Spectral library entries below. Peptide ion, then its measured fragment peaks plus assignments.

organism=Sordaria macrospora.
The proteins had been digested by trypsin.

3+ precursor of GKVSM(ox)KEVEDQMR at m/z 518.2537
129.102 999
139.087 29
141.102 65
154.050 29
169.097 77 b2-17
175.119 84 y1
183.149 24
186.124 340 b2
201.124 22
212.140 31
235.074 60 int(SM(ox))
256.166 26
267.181 85 b3-18
276.138 33 int(M(ox)K)
285.192 104 b3
306.159 41 y2
363.170 32 int(SM(ox)K)
417.192 36 y3-17
424.237 25
428.213 36
434.218 239 y3
455.262 27 b5-64
492.211 38 int(SM(ox)KE)
527.285 57
549.244 248 y4
573.274 21
591.275 89
602.782 75
643.315 29
660.279 51 y5-18
678.285 439 y5
684.317 124 y11^2+
776.396 22 b7
777.351 481 y6
888.388 67 y7-18
906.398 346 y7
1034.492 158 y8
1268.560 177 y10
1303.634 190 y11-64
1488.741 22
Probability: 99%

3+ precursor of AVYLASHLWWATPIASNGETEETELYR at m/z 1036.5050
282.181 200 int(PIA)
334.177 69 b3
338.180 167 y2
369.214 73 int(PIAS)
451.263 159 y3
580.308 65 y4
681.357 201 y5
724.376 85 b7-18
742.386 137 b7
810.401 205 y6
854.904 142 y15^2+
855.477 519 b8
939.443 196 y7
1008.441 66
1040.483 380 y8
1041.550 999 b9
1169.576 216
1190.594 137
1226.550 418 y10
1227.590 472
1228.634 165
1289.640 71
1298.667 385 b11
1340.590 448 y11
1355.674 64
1356.692 85
1381.706 484 b12-18
1399.714 307 b12
1410.591 109 y12-17
1418.690 120
1427.628 765 y12
1478.761 59 b13-18
1480.652 132 y13-18
1489.730 134
1498.662 316 y13
1690.785 84 y15-18
1691.754 106
1699.852 115
1700.881 174
1708.800 353 y15
Probability: 99%